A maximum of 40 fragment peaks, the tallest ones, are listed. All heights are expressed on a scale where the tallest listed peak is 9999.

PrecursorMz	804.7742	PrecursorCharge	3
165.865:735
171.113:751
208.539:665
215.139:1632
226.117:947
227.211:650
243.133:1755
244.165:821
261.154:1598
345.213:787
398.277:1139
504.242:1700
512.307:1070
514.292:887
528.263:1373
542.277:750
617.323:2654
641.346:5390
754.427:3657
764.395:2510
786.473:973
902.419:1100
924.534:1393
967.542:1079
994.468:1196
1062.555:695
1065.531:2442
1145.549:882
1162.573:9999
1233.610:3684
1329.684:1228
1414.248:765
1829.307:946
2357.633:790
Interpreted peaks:
1162.573	y10
641.346	b6
1233.610	y11
754.427	b7
617.323	y5
764.395	y6
1065.531	y9
243.133	b2
504.242	y4
215.139	a2
261.154	y2
924.534	b9
994.468	y8
1145.549	y10-NH3
171.113	int(LG)
542.277	b5
Best match: LEADLVILGVGVAPATEFLQDNK (secure, 99%)
Mods: none; Elemental formula: C109H178N26O35; Calculated mass: 2411.2948 Da; Matched intensity: 72%; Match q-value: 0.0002; Observed mass: 2411.301 Da; Residues whose order the peaks leave open: L1-E2, A3-L5, L8-G9, V10-V12, T16-E17, Q20-D21, N22-K23

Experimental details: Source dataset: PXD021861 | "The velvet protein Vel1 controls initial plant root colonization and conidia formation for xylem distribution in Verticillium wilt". The biological material was derived from Verticillium dahliae JR2. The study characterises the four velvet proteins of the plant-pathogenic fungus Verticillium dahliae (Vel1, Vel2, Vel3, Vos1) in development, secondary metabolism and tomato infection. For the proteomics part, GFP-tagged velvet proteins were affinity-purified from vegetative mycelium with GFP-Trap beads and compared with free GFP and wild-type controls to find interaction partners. Recorded for this sample: strain: JR2; material: mycelium; medium: potato dextrose medium; time: 72 h growth; extract: GFP-Trap affinity pull-down. The sample was digested using trypsin. Measurements were performed with Q Exactive HF as the instrument. Fragments with a clear isotope pattern were recalculated as singly charged ions.